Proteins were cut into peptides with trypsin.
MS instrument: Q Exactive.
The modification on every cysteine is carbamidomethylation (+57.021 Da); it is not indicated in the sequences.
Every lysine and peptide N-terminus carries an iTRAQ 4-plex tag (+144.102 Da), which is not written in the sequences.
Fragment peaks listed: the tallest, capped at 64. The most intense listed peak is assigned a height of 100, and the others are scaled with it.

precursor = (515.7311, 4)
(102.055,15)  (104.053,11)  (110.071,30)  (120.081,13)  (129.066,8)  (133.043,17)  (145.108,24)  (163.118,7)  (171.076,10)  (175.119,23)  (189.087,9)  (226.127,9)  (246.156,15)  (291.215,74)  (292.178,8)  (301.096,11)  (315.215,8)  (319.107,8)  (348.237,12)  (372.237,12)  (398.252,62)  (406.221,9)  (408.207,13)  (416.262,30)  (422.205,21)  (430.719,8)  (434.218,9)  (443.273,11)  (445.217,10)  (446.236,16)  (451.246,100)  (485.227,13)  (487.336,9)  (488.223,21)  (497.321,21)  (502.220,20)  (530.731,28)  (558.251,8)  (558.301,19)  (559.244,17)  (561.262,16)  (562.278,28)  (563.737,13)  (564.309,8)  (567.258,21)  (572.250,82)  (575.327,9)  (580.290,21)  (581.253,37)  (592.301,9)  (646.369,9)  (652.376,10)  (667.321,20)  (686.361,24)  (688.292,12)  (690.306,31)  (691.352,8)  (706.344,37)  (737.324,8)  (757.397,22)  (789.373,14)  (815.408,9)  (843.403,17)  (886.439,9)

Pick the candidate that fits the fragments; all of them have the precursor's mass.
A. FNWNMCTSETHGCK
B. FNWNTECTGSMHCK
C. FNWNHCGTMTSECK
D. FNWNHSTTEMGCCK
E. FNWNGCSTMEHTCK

Candidate C. The b and y ion matches total 7 for A, 7 for B, 14 for C, 9 for D and 7 for E.

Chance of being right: 99%
Annotated peaks:
291.215  y1
451.246  y2
226.127  y2^2
580.290  y3
667.321  y4
292.178  b1
406.221  b2
592.301  b3
706.344  b4
843.403  b5
422.205  b5^2
502.220  b6^2
530.731  b7^2
581.253  b8^2
434.218  y2-17
562.278  y3-18
572.250  b8-18^2
688.292  b10-18^2
564.309  a3
815.408  a5
171.076  int TS-18
189.087  int TS
301.096  int CGT-18
319.107  int CGT
102.055  imm(E)
104.053  imm(M)
110.071  imm(H)
120.081  imm(F)
133.043  imm(C(cam))
145.108  cleaved tag